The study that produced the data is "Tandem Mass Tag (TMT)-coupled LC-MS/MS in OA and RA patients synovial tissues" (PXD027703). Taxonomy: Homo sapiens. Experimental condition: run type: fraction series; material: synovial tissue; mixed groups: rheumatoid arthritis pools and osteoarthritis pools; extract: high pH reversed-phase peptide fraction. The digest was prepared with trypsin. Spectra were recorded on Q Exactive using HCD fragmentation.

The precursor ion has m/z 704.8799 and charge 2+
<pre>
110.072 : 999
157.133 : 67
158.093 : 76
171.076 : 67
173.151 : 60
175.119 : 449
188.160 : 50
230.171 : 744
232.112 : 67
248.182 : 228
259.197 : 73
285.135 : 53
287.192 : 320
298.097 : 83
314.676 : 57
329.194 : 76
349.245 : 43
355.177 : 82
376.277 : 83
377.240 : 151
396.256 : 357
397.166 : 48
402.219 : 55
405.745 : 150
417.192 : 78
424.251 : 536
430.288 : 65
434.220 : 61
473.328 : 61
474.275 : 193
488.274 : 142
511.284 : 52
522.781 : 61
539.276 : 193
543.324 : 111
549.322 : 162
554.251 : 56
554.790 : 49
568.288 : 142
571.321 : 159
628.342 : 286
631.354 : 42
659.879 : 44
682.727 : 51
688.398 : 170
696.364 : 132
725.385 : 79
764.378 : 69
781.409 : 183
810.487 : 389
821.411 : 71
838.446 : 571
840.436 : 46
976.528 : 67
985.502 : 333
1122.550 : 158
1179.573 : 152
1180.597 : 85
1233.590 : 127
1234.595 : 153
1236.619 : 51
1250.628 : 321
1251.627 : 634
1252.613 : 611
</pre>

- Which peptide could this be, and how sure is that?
  1. (+229.16)-GHFGPIHC(+57.02)VR - almost certain, 99%

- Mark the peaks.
  * 175.119 = y1 +R
* 434.220 = y3 +C(+57.02)V
* 781.409 = y6 +PIH
* 838.446 = y7 +G
* 985.502 = y8 +F
* 1122.550 = y9 +H
* 287.192 = b1 +(+229.16)-G
* 424.251 = b2 +H
* 571.321 = b3 +F
* 628.342 = b4 +G
* 725.385 = b5 +P
* 488.274 = b7(2+) +IH
* 568.288 = b8(2+) +C(+57.02)
* 158.093 = y1-NH3
* 417.192 = y3-NH3
* 554.251 = y4-NH3
* 764.378 = y6-NH3
* 821.411 = y7-NH3
* 259.197 = a1
* 396.256 = a2
* 543.324 = a3
* 696.364 = prec-NH3(2+)
* 285.135 = HF internal
* 298.097 = HC(+57.02) internal
* 397.166 = HC(+57.02)V internal
* 110.072 = H immonium
* 230.171 = intact tag

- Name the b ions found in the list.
  b1, b2, b3, b4, b5, b7 and b8.

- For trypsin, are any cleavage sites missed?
  Zero.